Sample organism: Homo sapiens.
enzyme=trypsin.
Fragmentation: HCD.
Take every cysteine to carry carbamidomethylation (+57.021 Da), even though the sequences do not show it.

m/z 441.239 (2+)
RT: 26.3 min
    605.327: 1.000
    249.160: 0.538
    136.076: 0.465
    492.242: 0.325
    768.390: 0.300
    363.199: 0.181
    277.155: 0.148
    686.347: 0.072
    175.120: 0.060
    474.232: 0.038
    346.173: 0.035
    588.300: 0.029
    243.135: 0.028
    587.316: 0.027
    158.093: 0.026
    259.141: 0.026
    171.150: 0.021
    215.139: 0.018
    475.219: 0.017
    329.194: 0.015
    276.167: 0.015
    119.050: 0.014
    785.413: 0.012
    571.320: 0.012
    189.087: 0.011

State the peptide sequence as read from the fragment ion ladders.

Converting the precursor at m/z 441.239 (2+) to neutral mass gives 880.463 Da.

Start at 19.018 (water plus a proton) and follow the y series from the C-terminus:
y1 175.120: +156.102 = R
y2 276.167: +101.047 = T
y3 363.199: +87.032 = S
y4 492.242: +129.043 = E
y5 605.327: +113.085 = L/I
y6 768.390: +163.063 = Y
From: last y ion; to: whole peptide (MH+); difference: 113.08 = L/I

Calculated mass 880.465 Da; matched peptide LYLESTR. Caveat: nothing in these steps tells L from I.

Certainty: very high
Fragment assignments:
* 175.120 = y_1
* 276.167 = y_2
* 363.199 = y_3
* 492.242 = y_4
* 605.327 = y_5
* 768.390 = y_6
* 277.155 = b_2
* 158.093 = y_1-NH3
* 346.173 = y_3-NH3
* 474.232 = y_4-H2O
* 475.219 = y_4-NH3
* 587.316 = y_5-H2O
* 588.300 = b_5-H2O
* 249.160 = a_2
* 189.087 = internal ST
* 215.139 = internal LE-CO
* 243.135 = internal LE
* 136.076 = Imm-Y